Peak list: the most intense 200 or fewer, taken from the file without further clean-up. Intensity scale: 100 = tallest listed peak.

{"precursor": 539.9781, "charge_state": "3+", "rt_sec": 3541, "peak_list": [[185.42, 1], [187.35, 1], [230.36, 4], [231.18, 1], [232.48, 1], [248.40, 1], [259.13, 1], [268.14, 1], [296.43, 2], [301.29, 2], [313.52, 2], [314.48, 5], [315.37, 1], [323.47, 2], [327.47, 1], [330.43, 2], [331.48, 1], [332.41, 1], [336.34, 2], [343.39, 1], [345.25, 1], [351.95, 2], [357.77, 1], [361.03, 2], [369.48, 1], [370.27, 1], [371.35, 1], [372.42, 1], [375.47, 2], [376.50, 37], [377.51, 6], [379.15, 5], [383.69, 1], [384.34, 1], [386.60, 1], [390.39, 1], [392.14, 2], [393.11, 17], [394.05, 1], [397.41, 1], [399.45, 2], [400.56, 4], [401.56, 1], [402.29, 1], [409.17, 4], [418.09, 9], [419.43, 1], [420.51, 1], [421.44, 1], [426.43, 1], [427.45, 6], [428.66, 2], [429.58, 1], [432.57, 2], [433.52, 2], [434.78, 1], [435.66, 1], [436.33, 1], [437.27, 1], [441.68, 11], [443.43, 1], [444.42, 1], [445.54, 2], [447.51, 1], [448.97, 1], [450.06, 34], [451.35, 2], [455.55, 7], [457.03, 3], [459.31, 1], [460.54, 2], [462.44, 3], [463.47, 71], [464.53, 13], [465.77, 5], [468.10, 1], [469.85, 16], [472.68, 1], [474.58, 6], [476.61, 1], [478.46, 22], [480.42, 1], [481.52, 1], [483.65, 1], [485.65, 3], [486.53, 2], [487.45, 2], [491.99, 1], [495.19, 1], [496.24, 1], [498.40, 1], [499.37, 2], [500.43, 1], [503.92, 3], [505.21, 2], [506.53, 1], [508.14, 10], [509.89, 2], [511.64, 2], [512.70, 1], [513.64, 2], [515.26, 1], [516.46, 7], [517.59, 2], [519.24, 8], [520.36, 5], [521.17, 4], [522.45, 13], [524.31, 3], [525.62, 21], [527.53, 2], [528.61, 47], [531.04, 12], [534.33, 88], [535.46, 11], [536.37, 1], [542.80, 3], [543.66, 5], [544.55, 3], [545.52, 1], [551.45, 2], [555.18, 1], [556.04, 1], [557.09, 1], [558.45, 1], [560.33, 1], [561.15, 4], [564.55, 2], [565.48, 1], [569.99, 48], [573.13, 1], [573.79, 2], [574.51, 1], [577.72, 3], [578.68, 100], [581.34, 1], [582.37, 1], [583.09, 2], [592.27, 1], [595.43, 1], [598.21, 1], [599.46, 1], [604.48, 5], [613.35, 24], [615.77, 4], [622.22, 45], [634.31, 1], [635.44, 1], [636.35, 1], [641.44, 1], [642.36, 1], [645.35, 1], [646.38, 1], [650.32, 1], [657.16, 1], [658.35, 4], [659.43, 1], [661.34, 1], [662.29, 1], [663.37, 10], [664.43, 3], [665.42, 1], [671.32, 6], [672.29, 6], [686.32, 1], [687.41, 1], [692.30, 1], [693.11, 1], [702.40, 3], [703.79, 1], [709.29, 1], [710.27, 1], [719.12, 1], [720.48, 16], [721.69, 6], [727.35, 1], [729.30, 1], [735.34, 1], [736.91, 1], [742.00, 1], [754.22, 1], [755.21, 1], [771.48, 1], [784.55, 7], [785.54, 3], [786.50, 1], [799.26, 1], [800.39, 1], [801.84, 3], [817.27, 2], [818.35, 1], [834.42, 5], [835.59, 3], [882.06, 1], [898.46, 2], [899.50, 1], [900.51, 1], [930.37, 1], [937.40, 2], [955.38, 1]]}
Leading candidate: K(+229.16)PSELNGEASK(+229.16), 0.90; (+229.16)-KPSELNGEASK(+229.16), 0.05
Localization is not certain.
Mods: a TMT 6/10/11-plex tag on K1 and a TMT 6/10/11-plex tag on K11
Error: -0.9 ppm
Intensity explained: 41%
Cleavages seen: 6 of 10
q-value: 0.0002
Protein match: CD44 antigen (Cd44, P15379)
Location: 731-741
Taxon: Mus musculus
Measured neutral mass: 1616.912 Da
Stretches of unproven order: K1-E4, E8-A9
Peak labels for the first candidate:
- 376.50: y(1)+
- 377.51: y(1)+ M+1
- 393.11: b(5)++
- 418.09: y(6)++
- 427.45: a(2)+
- 450.06: b(6)++
- 463.47: y(2)+
- 464.53: y(2)+ M+1
- 474.58: y(7)++
- 478.46: b(7)++
- 578.68: b(9)++
- 622.22: b(10)++
- 663.37: y(4)+
- 664.43: y(4)+ M+1
- 671.32: b(4)+
- 720.48: y(5)+
- 784.55: b(5)+
- 785.54: b(5)+ M+1
- 834.42: y(6)+
- 835.59: y(6)+ M+1

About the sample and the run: The sample was taken from Mus musculus. The enzyme used for digestion was trypsin. Peptides were fragmented with CID and the spectra were recorded on Orbitrap Fusion. Fragment m/z values are accurate only to about 0.5.